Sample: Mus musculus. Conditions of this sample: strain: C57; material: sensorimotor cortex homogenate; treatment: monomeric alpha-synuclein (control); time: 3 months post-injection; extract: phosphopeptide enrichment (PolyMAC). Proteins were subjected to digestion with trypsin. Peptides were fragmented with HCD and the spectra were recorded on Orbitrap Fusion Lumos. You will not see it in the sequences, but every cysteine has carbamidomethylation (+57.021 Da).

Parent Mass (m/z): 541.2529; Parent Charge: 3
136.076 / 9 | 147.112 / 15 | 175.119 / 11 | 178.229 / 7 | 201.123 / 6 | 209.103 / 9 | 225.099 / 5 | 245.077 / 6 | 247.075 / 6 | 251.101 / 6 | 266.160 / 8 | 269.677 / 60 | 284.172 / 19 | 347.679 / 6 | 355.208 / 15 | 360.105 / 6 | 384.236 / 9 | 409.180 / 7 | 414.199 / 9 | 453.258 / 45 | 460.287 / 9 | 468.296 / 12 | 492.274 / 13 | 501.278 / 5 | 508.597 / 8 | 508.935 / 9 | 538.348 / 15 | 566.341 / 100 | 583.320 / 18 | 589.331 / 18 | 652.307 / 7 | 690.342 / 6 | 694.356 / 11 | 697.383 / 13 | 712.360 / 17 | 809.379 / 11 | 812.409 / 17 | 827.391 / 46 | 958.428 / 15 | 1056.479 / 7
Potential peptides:
#1 RINS[Phospho]LMDEDIAHK (99%)
Mods: phosphorylation on S4
Theoretical neutral mass: 1620.7331 Da
Precursor error: +2.3 ppm
Backbone bonds with an ion: 9 of 12
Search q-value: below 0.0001
Source protein: Glutamate receptor ionotropic, delta-1 (Grid1, Q61627)
Neutral mass: 1620.737 Da
Residues the ladder does not order: R1-N3, S4-L5
What each peak is:
- 147.112: y1
- 209.103: int AH
- 245.077: int DE
- 247.075: int MD
- 266.160: y2-H2O
- 284.172: y2
- 347.679: y6-H2O++
- 355.208: y3
- 360.105: int DED
- 384.236: b3
- 414.199: y7++
- 453.258: b4-H3PO4
- 468.296: y4
- 508.597: parent-H3PO4+++
- 508.935: parent-H3PO4+++ isotope
- 566.341: b5-H3PO4
- 583.320: y5
- 694.356: y6-H2O
- 697.383: b6-H3PO4
- 712.360: y6
- 809.379: y7-H2O
- 812.409: b7-H3PO4
- 827.391: y7
- 958.428: y8
- 1056.479: b9-H3PO4